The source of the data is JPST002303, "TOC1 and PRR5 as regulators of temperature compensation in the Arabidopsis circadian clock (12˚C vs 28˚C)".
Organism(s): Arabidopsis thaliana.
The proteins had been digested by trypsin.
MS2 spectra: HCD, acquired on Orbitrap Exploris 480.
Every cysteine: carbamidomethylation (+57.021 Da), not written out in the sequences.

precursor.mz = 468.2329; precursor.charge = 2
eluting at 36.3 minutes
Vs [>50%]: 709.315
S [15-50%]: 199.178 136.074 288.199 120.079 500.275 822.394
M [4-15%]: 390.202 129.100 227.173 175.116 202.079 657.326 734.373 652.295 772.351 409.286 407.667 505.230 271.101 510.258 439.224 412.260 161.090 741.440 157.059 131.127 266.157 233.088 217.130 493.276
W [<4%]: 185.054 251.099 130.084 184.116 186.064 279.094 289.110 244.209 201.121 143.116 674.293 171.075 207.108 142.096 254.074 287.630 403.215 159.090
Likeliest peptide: SNSFPDLR
Estimated probability: 99%
Molecular formula: C40H62N12O14
Precursor mass error: +0.4 ppm
Matched intensity: 23%
Bonds covered: 5 of 7
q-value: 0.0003
Fragment assignments: y2 288.199; F immonium 120.079; y4 500.275; y1 175.116; b2 202.079; y6 734.373; b3-H2O 271.101; b2-NH3 185.054; b3 289.110
Likely co-fragmented peptide: IIGFDNTR (2+), giving b2 227.173; y3 390.202; y4 505.230; y5 652.295; y6 709.315; y7 822.394